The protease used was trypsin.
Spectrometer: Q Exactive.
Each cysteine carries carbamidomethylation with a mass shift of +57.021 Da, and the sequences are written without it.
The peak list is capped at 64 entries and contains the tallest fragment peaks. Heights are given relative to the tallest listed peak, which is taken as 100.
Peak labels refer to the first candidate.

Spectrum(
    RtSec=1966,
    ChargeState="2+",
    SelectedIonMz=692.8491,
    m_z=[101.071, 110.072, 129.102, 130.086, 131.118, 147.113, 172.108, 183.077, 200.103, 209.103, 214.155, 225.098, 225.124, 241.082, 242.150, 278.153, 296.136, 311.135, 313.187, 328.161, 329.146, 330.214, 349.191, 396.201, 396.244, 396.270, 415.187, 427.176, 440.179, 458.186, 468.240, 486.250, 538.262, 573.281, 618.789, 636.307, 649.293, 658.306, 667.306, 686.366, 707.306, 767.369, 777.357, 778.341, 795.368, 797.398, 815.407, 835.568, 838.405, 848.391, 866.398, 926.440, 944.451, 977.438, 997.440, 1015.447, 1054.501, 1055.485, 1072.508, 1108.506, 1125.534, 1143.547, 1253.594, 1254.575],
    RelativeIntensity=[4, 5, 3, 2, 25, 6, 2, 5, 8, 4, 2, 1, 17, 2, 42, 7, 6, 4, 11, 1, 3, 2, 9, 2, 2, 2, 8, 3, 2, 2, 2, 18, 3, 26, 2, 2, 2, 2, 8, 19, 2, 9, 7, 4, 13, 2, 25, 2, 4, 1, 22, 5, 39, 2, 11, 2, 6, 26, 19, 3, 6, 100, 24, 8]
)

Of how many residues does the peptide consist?
Residues: 12.

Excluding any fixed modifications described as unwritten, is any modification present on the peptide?
No.

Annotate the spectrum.
  101.07 Imm-Q
  110.07 Imm-H
  129.10 y1-18
  130.09 y1-17
  147.11 y1
  172.11 internal-QA-28
  200.10 internal-QA
  209.10 internal-HA
  214.16 a2
  225.10 internal-SH
  225.12 b2-17
  242.15 b2
  278.15 y2
  296.14 internal-SHA
  311.14 internal-AQE-18
  313.19 b3
  328.16 internal-QAQ
  329.15 internal-AQE
  349.19 y3
  427.18 internal-SHAM
  458.19 internal-AQEE
  468.24 y4-18
  486.25 y4
  573.28 y5
  636.31 y11^2+
  686.37 y6
  797.40 y7-18
  815.41 y7
  926.44 y8-18
  944.45 y8
  1054.50 y9-18
  1055.49 y9-17
  1072.51 y9
  1125.53 y10-18
  1143.55 y10
  1253.59 y11-18
  1254.58 y11-17

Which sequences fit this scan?
IQAQEELSHAMK - 99%